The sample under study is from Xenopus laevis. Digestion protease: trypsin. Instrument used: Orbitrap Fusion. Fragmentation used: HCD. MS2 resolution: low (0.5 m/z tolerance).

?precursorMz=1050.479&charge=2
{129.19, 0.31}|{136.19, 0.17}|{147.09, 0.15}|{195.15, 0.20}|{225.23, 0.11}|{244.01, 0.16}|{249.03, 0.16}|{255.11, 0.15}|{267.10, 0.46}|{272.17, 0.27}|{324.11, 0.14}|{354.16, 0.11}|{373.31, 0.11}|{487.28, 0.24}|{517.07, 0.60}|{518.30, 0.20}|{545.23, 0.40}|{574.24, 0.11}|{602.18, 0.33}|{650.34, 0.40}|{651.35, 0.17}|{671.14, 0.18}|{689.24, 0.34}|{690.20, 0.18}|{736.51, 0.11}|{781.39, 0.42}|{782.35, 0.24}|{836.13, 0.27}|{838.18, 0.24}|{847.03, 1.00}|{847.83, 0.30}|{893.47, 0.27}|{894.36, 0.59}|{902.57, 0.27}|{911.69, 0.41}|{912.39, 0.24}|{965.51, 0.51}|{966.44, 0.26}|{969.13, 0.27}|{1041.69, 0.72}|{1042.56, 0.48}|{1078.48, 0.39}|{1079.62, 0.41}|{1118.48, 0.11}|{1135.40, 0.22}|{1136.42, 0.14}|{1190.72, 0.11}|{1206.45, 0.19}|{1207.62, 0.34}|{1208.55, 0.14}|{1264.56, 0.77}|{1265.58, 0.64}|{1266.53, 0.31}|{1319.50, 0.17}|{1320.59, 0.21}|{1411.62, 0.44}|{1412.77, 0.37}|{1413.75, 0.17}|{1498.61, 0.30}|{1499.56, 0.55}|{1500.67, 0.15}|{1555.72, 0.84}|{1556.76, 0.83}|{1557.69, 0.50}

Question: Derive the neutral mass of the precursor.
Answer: 2098.943 Da, which is the difference m/z − 1.00728 multiplied by 2.

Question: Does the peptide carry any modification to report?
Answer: No, nothing to report.

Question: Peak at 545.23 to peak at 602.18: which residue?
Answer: Spacing 56.95 -> glycine (G), residue mass 57.02.

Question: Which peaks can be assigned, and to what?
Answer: [(272.17, "y2"), (373.31, "y3"), (487.28, "y4"), (650.34, "y5"), (781.39, "y6"), (894.36, "y7"), (965.51, "y8"), (1078.48, "y9"), (1207.62, "y10"), (1264.56, "y11"), (1411.62, "y12"), (1498.61, "y13"), (1555.72, "y14"), (847.03, "y15 2+"), (911.69, "y16 2+"), (969.13, "y17 2+"), (545.23, "b4"), (602.18, "b5"), (689.24, "b6"), (893.47, "b8"), (1135.40, "b10"), (1206.45, "b11"), (1319.50, "b12"), (255.11, "y2-NH3"), (902.57, "y16-H2O 2+"), (671.14, "b6-H2O"), (574.24, "a5"), (1041.69, "precursor-H2O 2+"), (651.35, "y5 M+1"), (690.20, "b6 M+1"), (782.35, "y6 M+1"), (966.44, "y8 M+1"), (1136.42, "b10 M+1"), (1208.55, "y10 M+1"), (1265.58, "y11 M+1"), (1412.77, "y12 M+1"), (1556.76, "y14 M+1")]

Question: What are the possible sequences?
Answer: YDEHGSFGELALMYNTPR 99%

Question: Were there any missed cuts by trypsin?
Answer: None were missed.

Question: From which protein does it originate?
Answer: cAMP-dependent protein kinase type II-alpha regulatory subunit (XELAEV_18025923mg, A0A974D396), residues 202 to 219.